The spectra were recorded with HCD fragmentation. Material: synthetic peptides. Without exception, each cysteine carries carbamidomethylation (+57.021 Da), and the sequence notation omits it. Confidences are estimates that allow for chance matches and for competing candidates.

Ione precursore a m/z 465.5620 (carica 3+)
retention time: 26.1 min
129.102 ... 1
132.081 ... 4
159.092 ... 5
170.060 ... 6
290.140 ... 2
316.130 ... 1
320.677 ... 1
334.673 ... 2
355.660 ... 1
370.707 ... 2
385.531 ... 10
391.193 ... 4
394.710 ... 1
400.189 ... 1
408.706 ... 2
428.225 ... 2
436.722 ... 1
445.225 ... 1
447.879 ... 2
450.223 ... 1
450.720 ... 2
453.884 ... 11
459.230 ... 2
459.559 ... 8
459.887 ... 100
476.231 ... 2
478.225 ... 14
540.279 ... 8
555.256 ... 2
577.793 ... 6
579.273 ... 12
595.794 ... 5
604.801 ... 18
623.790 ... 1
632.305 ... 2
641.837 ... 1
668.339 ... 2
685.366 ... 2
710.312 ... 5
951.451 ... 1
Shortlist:
1. WEKLQMTSSER: 0.99
Modified residues: none
Molecular formula: C59H95N17O20S
Calculated monoisotopic mass: 1393.6660 Da
Precursor error: -1.3 ppm
Share of listed intensity explained: 78%
Precursor neutral mass: 1393.664 Da
Stretches of unproven order: L4-Q5, S9-R11
What each peak is: 159.092 imm W, 290.140 y5++, 316.130 b2, 334.673 b5-NH3++, 355.660 y6++, 391.193 y3, 400.189 b6-NH3++, 408.706 b6++, 450.223 b7-H2O++, 450.720 b7-NH3++, 459.230 b7++, 459.559 parent-H2O+++, 459.887 parent-NH3+++, 476.231 y8++, 478.225 y4, 540.279 y9++, 579.273 y5, 595.794 y10-H2O++, 604.801 y10++, 668.339 b5-NH3, 685.366 b5, 710.312 y6, 951.451 y8